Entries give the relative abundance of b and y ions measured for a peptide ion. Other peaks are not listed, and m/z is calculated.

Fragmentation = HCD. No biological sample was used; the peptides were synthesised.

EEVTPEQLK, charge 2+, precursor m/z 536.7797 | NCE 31
147.11 Th, 3 "y1"
259.09 Th, 22 "b2"
260.20 Th, 3 "y2"
307.68 Th, 20 "y5++"
358.16 Th, 2 "b3"
358.20 Th, 7 "y6++"
388.26 Th, 6 "y3"
459.21 Th, 1 "b4"
517.30 Th, 7 "y4"
614.35 Th, 100 "y5"
715.40 Th, 40 "y6"
814.47 Th, 20 "y7"
943.51 Th, 1 "y8"

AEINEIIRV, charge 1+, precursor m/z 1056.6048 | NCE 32
201.09 Th, 13 "b2"
274.19 Th, 9 "y2"
314.17 Th, 13 "b3"
387.27 Th, 12 "y3"
428.21 Th, 17 "b4"
500.36 Th, 38 "y4"
557.26 Th, 100 "b5"
629.40 Th, 8 "y5"
670.34 Th, 37 "b6"
743.44 Th, 8 "y6"
783.42 Th, 11 "b7"
856.53 Th, 81 "y7"
939.53 Th, 43 "b8"

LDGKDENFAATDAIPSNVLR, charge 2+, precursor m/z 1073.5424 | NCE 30
175.12 Th, 9 "y1"
229.12 Th, 3 "b2"
288.20 Th, 3 "y2"
414.23 Th, 3 "b4"
529.26 Th, 10 "b5"
588.35 Th, 3 "y5"
658.30 Th, 10 "b6"
685.40 Th, 100 "y6"
772.35 Th, 8 "b7"
798.48 Th, 9 "y7"
869.52 Th, 23 "y8"
919.42 Th, 9 "b8"
930.98 Th, 4 "y17++"
959.49 Th, 15 "y18++"
984.55 Th, 15 "y9"
990.45 Th, 7 "b9"
1017.00 Th, 4 "y19++"
1061.49 Th, 6 "b10"
1085.59 Th, 27 "y10"
1156.63 Th, 33 "y11"
1162.54 Th, 2 "b11"
1227.67 Th, 34 "y12"
1277.56 Th, 4 "b12"
1348.60 Th, 3 "b13"
1374.74 Th, 17 "y13"
1461.69 Th, 13 "b14"
1488.78 Th, 12 "y14"
1617.82 Th, 6 "y15"
1732.85 Th, 8 "y16"

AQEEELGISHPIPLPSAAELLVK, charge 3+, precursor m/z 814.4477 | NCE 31
147.11 Th, 17 "y1"
200.10 Th, 100 "b2"
246.18 Th, 17 "y2"
329.15 Th, 31 "b3"
359.27 Th, 10 "y3"
458.19 Th, 9 "b4"
464.28 Th, 47 "y9++"
472.35 Th, 12 "y4"
587.23 Th, 9 "b5"
601.39 Th, 4 "y5"
652.83 Th, 3 "b12++"
672.43 Th, 3 "y6"
674.42 Th, 4 "y13++"
701.35 Th, 7 "b13++"
742.95 Th, 12 "y14++"
743.47 Th, 12 "y7"
786.46 Th, 17 "y15++"
830.50 Th, 10 "y8"
843.00 Th, 8 "y16++"
871.51 Th, 58 "y17++"
927.55 Th, 61 "y9"
928.06 Th, 27 "y18++"
985.50 Th, 4 "b19++"
992.58 Th, 27 "y19++"
1057.10 Th, 42 "y20++"
1121.62 Th, 99 "y21++"
1137.69 Th, 66 "y11"
1304.65 Th, 8 "b12"
1347.82 Th, 43 "y13"

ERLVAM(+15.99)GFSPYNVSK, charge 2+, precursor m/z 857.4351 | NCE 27
147.11 Th, 28 "y1"
234.14 Th, 100 "y2"
286.15 Th, 9 "b2"
333.21 Th, 24 "y3"
399.24 Th, 4 "b3"
447.26 Th, 27 "y4"
498.30 Th, 16 "b4"
504.25 Th, 8 "b9++"
552.78 Th, 5 "b10++"
569.34 Th, 12 "b5"
608.79 Th, 2 "y11++"
610.32 Th, 4 "y5"
634.31 Th, 7 "b11++"
691.33 Th, 30 "b12++"
707.37 Th, 39 "y6"
716.38 Th, 13 "b6"
740.87 Th, 44 "b13++"
773.40 Th, 4 "b7"
784.38 Th, 10 "b14++"
792.91 Th, 26 "y14++"
794.40 Th, 16 "y7"
920.47 Th, 27 "b8"
998.49 Th, 9 "y9"
1007.50 Th, 72 "b9"
1145.53 Th, 3 "y10"
1216.57 Th, 7 "y11"
1267.61 Th, 25 "b11"
1315.64 Th, 2 "y12"
1381.66 Th, 31 "b12"
1428.72 Th, 4 "y13"
1480.73 Th, 37 "b13"
1567.76 Th, 14 "b14"
1584.82 Th, 2 "y14"

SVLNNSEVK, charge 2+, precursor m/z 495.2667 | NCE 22
147.11 Th, 6 "y1"
187.11 Th, 46 "b2"
246.18 Th, 3 "y2"
300.19 Th, 8 "b3"
375.22 Th, 1 "y3"
402.22 Th, 36 "y7++"
414.23 Th, 1 "b4"
451.75 Th, 4 "y8++"
462.26 Th, 3 "y4"
528.28 Th, 1 "b5"
576.30 Th, 7 "y5"
690.34 Th, 30 "y6"
744.35 Th, 1 "b7"
803.43 Th, 100 "y7"
843.42 Th, 1 "b8"

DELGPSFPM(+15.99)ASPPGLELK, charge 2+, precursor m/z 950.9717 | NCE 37
147.11 Th, 7 "y1"
245.08 Th, 21 "b2"
260.20 Th, 9 "y2"
358.16 Th, 4 "b3"
389.24 Th, 4 "y3"
415.18 Th, 3 "b4"
456.26 Th, 1 "y9++"
502.32 Th, 2 "y4"
559.34 Th, 5 "y5"
578.31 Th, 10 "y11++"
599.27 Th, 1 "b6"
656.40 Th, 19 "y6"
746.34 Th, 1 "b7"
753.45 Th, 100 "y7"
840.48 Th, 14 "y8"
911.52 Th, 9 "y9"
1058.56 Th, 2 "y10"
1155.61 Th, 11 "y11"
1302.68 Th, 1 "y12"

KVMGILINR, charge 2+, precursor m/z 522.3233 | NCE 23
175.12 Th, 5 "y1"
228.17 Th, 20 "b2"
289.16 Th, 4 "y2"
359.21 Th, 9 "b3"
402.25 Th, 8 "y3"
408.74 Th, 2 "y7++"
416.23 Th, 2 "b4"
458.28 Th, 2 "y8++"
515.33 Th, 21 "y4"
529.32 Th, 10 "b5"
628.41 Th, 6 "y5"
642.40 Th, 3 "b6"
685.44 Th, 32 "y6"
755.48 Th, 2 "b7"
816.48 Th, 100 "y7"
869.53 Th, 1 "b8"
915.54 Th, 46 "y8"

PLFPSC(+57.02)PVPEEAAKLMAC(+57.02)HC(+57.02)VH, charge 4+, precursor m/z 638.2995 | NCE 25
156.08 Th, 7 "y1"
211.14 Th, 10 "b2"
255.15 Th, 1 "y2"
358.21 Th, 7 "b3"
415.18 Th, 1 "y3"
542.30 Th, 3 "b5"
551.58 Th, 27 "y14+++"
578.26 Th, 2 "y9++"
613.78 Th, 1 "y10++"
616.96 Th, 1 "y16+++"
649.30 Th, 2 "y11++"
702.33 Th, 39 "b6"
713.82 Th, 5 "y12++"
731.66 Th, 7 "y19+++"
778.34 Th, 4 "y13++"
780.68 Th, 4 "y20+++"
783.30 Th, 2 "y6"
818.38 Th, 2 "y21+++"
826.87 Th, 100 "y14++"
898.45 Th, 6 "b8"
914.34 Th, 2 "y7"
924.93 Th, 7 "y16++"
1027.43 Th, 3 "y8"

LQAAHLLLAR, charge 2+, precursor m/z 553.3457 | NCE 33
175.12 Th, 15 "y1"
242.15 Th, 59 "b2"
246.16 Th, 9 "y2"
313.19 Th, 31 "b3"
359.24 Th, 13 "y3"
361.74 Th, 30 "y6++"
384.22 Th, 5 "b4"
397.26 Th, 12 "y7++"
432.77 Th, 35 "y8++"
472.32 Th, 30 "y4"
496.80 Th, 21 "y9++"
521.28 Th, 10 "b5"
585.41 Th, 41 "y5"
634.37 Th, 7 "b6"
722.47 Th, 52 "y6"
747.45 Th, 4 "b7"
793.50 Th, 37 "y7"
860.54 Th, 2 "b8"
864.54 Th, 100 "y8"
931.57 Th, 1 "b9"
992.60 Th, 6 "y9"

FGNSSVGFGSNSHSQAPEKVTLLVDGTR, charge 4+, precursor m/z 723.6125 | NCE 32
175.12 Th, 17 "y1"
205.10 Th, 51 "b2"
276.17 Th, 2 "y2"
319.14 Th, 41 "b3"
333.19 Th, 86 "y3"
406.17 Th, 23 "b4"
437.75 Th, 2 "y8++"
448.22 Th, 29 "y4"
493.20 Th, 7 "b5"
547.28 Th, 63 "y5"
551.33 Th, 11 "y10++"
592.27 Th, 4 "b6"
613.33 Th, 2 "y17+++"
649.29 Th, 2 "b7"
651.34 Th, 22 "y18+++"
660.37 Th, 75 "y6"
664.38 Th, 27 "y12++"
673.32 Th, 2 "b20+++"
680.36 Th, 7 "y19+++"
699.36 Th, 30 "y20+++"
699.90 Th, 9 "y13++"
748.39 Th, 28 "y21+++"
767.39 Th, 100 "y22+++"
773.45 Th, 42 "y7"
800.42 Th, 42 "y23+++"
807.45 Th, 22 "y15++"
815.41 Th, 2 "b24+++"
829.43 Th, 24 "y24+++"
858.44 Th, 14 "y25+++"
874.50 Th, 87 "y8"
875.98 Th, 11 "y16++"
906.44 Th, 2 "b27+++"
915.46 Th, 11 "y27+++"
919.49 Th, 12 "y17++"
976.51 Th, 10 "y18++"
1020.03 Th, 12 "y19++"
1048.54 Th, 35 "y20++"
1101.66 Th, 5 "y10"
1122.07 Th, 9 "y21++"
1150.59 Th, 31 "y22++"
1200.12 Th, 4 "y23++"
1230.71 Th, 3 "y11"
1243.64 Th, 2 "y24++"
1327.76 Th, 15 "y12"
1613.89 Th, 3 "y15"